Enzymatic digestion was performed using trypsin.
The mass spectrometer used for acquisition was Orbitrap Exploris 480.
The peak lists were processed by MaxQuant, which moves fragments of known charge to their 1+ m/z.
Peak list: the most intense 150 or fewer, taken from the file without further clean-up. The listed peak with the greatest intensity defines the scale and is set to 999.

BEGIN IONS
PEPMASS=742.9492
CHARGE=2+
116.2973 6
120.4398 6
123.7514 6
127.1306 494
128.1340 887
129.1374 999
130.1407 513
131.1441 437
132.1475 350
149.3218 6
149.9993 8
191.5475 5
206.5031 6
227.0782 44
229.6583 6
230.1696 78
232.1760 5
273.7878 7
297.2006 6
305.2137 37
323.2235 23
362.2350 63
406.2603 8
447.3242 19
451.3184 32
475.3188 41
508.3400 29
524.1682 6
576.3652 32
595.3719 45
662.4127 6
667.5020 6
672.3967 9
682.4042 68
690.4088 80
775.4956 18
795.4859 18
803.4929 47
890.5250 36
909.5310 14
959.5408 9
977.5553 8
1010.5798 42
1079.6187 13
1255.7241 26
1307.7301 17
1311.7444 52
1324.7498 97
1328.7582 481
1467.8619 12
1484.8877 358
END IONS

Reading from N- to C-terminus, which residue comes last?
K (lysine).

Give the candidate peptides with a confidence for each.
[TMTpro]-GITNLSSGK[TMTpro]
Assignment confidence: firm
Competing matches: none in contention

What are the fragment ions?
  451.3184 y1
  508.3400 y2
  595.3719 y3
  682.4042 y4
  795.4859 y5
  909.5310 y6
  1010.5798 y7
  362.2350 b1
  475.3188 b2
  576.3652 b3
  690.4088 b4
  803.4929 b5
  890.5250 b6
  977.5553 b7
  672.3967 b4-18
  959.5408 b7-18
  447.3242 a2
  662.4127 a4
  775.4956 a5
  1484.8877 prec
  305.2137 intact tag
  127.1306 reporter
  128.1340 reporter
  129.1374 reporter
  130.1407 reporter
  131.1441 reporter
  132.1475 reporter

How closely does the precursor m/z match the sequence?
The m/z calculates to 742.9500, so the error is -1.1 ppm.

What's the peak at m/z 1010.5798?
You are looking at y7 at m/z 1010.5798, which corresponds to the last 7 residues (TNLSSGK), charge 1+.

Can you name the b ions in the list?
b1, b2, b3, b4, b5, b6 and b7.